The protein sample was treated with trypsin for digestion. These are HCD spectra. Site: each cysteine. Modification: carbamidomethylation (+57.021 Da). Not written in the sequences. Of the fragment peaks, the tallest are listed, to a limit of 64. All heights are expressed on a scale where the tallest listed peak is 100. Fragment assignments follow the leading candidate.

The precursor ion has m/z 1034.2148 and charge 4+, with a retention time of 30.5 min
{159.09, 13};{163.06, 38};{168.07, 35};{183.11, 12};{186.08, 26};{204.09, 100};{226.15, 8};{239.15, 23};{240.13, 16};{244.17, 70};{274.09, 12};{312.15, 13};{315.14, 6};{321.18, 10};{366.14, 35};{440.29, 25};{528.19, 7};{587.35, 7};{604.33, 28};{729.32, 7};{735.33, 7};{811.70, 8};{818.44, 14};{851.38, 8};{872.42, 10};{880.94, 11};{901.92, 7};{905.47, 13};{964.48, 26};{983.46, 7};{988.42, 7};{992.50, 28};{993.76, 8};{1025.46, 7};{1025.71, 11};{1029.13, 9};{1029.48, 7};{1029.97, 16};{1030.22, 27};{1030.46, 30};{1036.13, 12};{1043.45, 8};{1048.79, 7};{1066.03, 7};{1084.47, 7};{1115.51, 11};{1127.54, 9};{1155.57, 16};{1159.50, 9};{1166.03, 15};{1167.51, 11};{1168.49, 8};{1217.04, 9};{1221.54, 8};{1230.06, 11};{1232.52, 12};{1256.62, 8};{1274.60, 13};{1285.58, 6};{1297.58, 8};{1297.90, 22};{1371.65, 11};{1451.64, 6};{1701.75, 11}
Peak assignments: y2 = 244.17 | y4 = 440.29 | y5 = 587.35 | y8 = 818.44 | y9 = 905.47 | y10 = 992.50 | y11 = 1155.57 | y12 = 1256.62 | y13 = 1371.65 | y16 = 1701.75 | y16^2 = 851.38 | b21^2 = 1167.51 | b22^2 = 1217.04 | b22^3 = 811.70 | b27^3 = 993.76 | b36^3 = 1297.58 | y2-H2O = 226.15 | b2-H2O = 239.15 | b2-NH3 = 240.13 | precursor-NH3^4 = 1029.97 | precursor-NH3^4 iso1 = 1030.22 | precursor-NH3^4 iso2 = 1030.46
Likeliest peptide: QKPATETSMNTASHSLCEQTMVNSEN[Deamidated]TYSSGSSFPVPK
Reliability: 0.70
Not ruled out: QKPATETSMNTASHSLCEQTMVN[Deamidated]SENTYSSGSSFPVPK [0.20]
The doubt is over which residue is modified.